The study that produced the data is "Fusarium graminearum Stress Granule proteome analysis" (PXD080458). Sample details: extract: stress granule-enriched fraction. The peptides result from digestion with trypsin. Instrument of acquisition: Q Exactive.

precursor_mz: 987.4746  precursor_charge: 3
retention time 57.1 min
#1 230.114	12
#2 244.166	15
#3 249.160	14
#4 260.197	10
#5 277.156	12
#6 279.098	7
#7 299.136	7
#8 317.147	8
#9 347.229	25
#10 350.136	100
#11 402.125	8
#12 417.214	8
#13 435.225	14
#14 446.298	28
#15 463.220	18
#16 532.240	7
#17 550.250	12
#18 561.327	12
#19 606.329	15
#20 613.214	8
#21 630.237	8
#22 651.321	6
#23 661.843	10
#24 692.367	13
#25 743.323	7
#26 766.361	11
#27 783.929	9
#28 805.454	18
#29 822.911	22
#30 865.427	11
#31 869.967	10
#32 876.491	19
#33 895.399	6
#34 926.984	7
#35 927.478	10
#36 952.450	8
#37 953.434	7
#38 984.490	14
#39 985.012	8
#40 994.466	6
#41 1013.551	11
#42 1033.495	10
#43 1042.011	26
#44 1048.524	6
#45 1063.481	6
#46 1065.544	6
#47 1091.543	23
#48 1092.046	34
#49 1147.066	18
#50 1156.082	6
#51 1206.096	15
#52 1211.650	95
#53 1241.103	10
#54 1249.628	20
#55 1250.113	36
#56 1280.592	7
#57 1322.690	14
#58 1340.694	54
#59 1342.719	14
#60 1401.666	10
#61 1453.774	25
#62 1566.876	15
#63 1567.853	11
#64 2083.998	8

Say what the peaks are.
260.197 [y2], 347.229 [y3], 446.298 [y4], 561.327 [y5], 692.367 [y6], 805.454 [y7], 876.491 [y8], 1013.551 [y9], 1211.650 [y11], 606.329 [y11^2], 1340.694 [y12], 1453.774 [y13], 1566.876 [y14], 783.929 [y14^2], 869.967 [y16^2], 926.984 [y17^2], 984.490 [y18^2], 1042.011 [y19^2], 1091.543 [y20^2], 1206.096 [y22^2], 1249.628 [y23^2], 350.136 [b3], 463.220 [b4], 550.250 [b5], 1322.690 [y12-H2O], 661.843 [y12-H2O^2], 1033.495 [y19-NH3^2], 1147.066 [y21-NH3^2], 1241.103 [y23-NH3^2], 532.240 [b5-H2O], 435.225 [a4], 230.114 [int TQ], 249.160 [int YL-CO], 277.156 [int YL], 279.098 [int DY], 299.136 [int STQ-H2O], 317.147 [int STQ], 402.125 [int DDNG], 927.478 [y17^2 iso1], 1092.046 [y20^2 iso1]

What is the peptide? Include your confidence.
ADYLSTQVDDNGDLIEPTHALMDVSLK
Est. probability: 0.99